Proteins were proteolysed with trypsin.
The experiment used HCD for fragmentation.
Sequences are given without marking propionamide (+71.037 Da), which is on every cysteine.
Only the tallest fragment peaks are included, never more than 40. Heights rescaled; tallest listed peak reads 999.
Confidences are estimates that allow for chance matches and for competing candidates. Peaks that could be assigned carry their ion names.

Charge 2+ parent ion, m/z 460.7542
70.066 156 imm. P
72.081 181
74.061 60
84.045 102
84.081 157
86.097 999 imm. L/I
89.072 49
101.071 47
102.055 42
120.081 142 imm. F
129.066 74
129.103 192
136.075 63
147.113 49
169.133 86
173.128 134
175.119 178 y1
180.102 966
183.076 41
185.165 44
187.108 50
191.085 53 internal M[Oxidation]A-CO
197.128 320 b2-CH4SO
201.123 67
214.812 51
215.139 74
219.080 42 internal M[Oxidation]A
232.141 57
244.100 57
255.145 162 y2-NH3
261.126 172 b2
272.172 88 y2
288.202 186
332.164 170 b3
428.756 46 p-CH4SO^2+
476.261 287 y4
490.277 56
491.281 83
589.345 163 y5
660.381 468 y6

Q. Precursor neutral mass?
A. The expression (m/z − 1.00728) × 2 evaluates to 919.494 Da.

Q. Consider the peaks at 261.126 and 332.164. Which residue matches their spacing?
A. The gap is 71.038, which matches alanine (A), residue mass 71.037.

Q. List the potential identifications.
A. LM[Oxidation]ALGFPR [almost certain, 99%]

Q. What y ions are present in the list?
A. y1, y2, y4, y5 and y6.

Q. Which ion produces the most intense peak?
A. m/z 86.097 is due to imm. L/I, that is, the immonium ion of leucine or isoleucine.

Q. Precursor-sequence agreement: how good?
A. The calculated m/z comes out at 460.7548, for an error of -1.2 ppm.

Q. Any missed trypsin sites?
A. It has none.